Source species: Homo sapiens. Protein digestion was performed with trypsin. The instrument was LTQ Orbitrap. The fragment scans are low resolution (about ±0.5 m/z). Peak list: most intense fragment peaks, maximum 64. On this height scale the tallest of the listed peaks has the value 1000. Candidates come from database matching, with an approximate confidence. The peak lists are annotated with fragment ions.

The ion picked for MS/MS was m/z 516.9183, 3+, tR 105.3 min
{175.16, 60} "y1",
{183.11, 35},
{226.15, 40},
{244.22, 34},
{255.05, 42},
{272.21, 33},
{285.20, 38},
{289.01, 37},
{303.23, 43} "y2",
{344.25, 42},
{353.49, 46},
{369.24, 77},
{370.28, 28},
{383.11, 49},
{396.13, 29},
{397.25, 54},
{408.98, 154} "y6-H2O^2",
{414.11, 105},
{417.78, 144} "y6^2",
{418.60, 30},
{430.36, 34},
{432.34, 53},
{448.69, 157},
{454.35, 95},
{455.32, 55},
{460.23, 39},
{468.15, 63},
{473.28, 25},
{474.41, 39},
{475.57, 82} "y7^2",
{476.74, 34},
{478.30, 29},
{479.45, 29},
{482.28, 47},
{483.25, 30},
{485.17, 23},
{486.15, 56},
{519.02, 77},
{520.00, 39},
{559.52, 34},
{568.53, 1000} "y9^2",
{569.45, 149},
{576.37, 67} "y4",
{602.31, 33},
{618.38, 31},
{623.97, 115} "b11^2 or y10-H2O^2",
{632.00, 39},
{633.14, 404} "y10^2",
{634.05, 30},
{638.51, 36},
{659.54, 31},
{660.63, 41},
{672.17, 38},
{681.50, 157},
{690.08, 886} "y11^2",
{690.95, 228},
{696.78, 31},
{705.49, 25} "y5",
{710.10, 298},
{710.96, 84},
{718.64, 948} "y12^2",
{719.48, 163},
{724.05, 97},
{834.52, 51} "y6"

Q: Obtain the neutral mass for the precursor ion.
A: 1547.733 Da, the result of (m/z minus 1.00728) times 3.

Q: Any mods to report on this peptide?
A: Yes, carbamidomethylation on C10.

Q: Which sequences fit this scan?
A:
1. LGNEVSDEEC[+57.0215]LKR, 99%

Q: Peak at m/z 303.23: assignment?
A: The signal at m/z 303.23 is annotated y2: the last 2 residues (KR), charge 1+.

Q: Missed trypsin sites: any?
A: 1 altogether: after K12.